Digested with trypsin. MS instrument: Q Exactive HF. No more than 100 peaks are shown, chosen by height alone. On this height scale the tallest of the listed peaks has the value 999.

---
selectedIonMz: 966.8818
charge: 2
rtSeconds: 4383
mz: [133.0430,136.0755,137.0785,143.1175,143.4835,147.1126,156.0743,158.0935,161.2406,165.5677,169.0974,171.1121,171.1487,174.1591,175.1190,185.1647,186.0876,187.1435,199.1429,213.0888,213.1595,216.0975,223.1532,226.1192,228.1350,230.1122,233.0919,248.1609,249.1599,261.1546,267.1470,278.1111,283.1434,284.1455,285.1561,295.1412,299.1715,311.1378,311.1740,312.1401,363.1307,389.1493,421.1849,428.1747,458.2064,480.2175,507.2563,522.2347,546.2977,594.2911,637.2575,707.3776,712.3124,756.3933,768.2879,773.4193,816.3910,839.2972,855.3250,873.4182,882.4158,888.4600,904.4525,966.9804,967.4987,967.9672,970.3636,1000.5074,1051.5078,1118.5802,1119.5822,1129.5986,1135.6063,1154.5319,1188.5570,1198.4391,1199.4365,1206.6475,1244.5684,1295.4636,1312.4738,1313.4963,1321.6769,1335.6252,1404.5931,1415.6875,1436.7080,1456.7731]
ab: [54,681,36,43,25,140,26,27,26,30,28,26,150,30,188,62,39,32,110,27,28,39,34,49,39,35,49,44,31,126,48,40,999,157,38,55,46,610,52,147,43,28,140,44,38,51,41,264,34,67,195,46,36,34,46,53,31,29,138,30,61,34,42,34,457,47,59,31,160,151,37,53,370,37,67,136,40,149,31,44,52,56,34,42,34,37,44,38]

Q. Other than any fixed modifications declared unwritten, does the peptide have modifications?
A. Yes. Present: carbamidomethylation on C14.

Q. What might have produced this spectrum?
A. YFFYNGGNDSMDTC(cam)NK 99%

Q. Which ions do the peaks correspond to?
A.
y1: 147.1126
y2: 261.1546
y3: 421.1849
y4: 522.2347
y5: 637.2575
y6: 768.2879
y7: 855.3250
y8: 970.3636
y11: 1198.4391
y12: 1312.4738
b2: 311.1378
b3: 458.2064
y12-NH3: 1295.4636
a2: 283.1434
internal FF-CO: 267.1470
internal YN: 278.1111
internal FF: 295.1412
imm C(cam): 133.0430
imm Y: 136.0755
imm Y isotope: 137.0785
a2 isotope: 284.1455
b2 isotope: 312.1401
y11 isotope: 1199.4365